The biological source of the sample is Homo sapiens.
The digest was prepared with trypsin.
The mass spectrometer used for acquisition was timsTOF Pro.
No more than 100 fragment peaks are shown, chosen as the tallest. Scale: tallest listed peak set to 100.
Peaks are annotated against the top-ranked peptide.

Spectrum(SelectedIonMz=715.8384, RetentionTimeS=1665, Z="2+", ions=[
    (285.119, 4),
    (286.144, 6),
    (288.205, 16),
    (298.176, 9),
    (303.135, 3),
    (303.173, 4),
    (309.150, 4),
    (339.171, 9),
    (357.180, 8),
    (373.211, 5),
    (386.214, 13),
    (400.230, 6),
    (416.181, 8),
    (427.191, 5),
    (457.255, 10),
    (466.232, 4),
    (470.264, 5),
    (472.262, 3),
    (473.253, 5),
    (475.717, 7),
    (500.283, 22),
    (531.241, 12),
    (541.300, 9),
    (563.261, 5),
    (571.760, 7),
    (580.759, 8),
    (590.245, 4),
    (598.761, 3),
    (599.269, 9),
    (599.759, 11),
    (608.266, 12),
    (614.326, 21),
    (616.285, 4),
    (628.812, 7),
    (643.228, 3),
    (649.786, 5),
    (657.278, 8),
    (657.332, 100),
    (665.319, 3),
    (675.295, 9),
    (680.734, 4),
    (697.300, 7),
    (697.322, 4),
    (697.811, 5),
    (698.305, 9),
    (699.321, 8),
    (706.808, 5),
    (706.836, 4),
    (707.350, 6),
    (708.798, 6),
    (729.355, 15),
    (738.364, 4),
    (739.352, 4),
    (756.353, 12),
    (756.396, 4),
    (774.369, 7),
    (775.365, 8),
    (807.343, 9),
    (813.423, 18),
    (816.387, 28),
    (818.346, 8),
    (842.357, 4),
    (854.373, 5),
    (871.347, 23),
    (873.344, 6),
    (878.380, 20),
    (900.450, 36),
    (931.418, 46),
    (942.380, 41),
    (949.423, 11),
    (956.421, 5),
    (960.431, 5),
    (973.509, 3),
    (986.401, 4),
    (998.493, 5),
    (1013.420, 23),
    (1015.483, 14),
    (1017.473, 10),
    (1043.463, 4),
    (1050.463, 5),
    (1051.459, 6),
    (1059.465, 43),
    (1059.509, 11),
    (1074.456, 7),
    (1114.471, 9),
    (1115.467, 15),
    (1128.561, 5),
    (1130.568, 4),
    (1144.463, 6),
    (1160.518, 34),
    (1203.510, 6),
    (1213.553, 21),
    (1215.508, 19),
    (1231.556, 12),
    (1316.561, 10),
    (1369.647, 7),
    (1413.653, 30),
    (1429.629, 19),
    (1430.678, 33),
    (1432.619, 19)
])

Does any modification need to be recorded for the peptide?
The answer is no.

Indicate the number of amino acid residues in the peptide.
It contains 15 residues.

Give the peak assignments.
  386.214 y4
  473.253 y5
  657.332 y7
  756.396 y8
  813.423 y9
  900.450 y10
  1015.483 y11
  1128.561 y12
  628.812 y13++
  303.135 b3
  531.241 b5
  675.295 b7
  774.369 b8
  285.119 b3-H2O
  657.278 b7-H2O
  756.353 b8-H2O
  854.373 b9-NH3
  706.836 precursor-H2O++
  357.180 int. QLD

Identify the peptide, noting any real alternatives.
SSQLDSGVPSSPGGR (confidence 90%)
Probable second peptide in the scan: ITTTAAC(+71.04)M(+15.99)M(+15.99)DLR (2+), giving y2 288.205, y5 697.300, y6 871.347, y7 942.380, y8 1013.420, y9 1114.471, y11 1316.561